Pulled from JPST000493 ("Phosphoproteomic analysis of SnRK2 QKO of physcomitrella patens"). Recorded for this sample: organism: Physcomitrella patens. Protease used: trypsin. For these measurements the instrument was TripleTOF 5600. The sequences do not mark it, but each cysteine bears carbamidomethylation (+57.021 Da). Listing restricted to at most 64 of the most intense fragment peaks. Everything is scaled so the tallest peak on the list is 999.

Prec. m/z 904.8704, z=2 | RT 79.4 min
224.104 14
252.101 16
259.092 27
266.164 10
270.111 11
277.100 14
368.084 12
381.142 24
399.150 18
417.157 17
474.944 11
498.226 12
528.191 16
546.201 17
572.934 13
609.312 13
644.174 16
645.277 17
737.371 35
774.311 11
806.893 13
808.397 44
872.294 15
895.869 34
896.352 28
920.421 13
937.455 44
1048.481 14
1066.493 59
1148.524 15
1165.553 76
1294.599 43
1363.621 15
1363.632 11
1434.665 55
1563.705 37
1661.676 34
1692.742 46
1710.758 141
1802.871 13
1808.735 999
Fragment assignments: 259.092 [y2-H2O], 266.164 [b2], 277.100 [y2], 368.084 [internal ES(+79.97)A], 417.157 [y4-H3PO4], 546.201 [y5-H3PO4], 609.312 [b5], 644.174 [y5], 645.277 [y6-H3PO4], 737.371 [b7], 774.311 [y7-H3PO4], 808.397 [b8], 872.294 [y7], 895.869 [p-H2O++], 896.352 [p-NH3++], 920.421 [b9-NH3], 937.455 [b9], 1048.481 [b10-H2O], 1066.493 [b10], 1148.524 [b11-NH3], 1165.553 [b11], 1294.599 [b12], 1363.621 [b13-H3PO4], 1434.665 [b14-H3PO4], 1563.705 [b15-H3PO4], 1661.676 [b15], 1808.735 [p]
Hits: {"KHNQTGAAEEVES(+79.97)AEE": 0.99}
Modifications: phosphorylation on S13
Calculated monoisotopic mass: 1807.7262 Da
Precursor error: +0.0 ppm
Bond coverage: 10 of 15
Neutral mass: 1807.726 Da
Order not fixed by the main ion series: K1-H2, N3-T5, G6-A7, S13-A14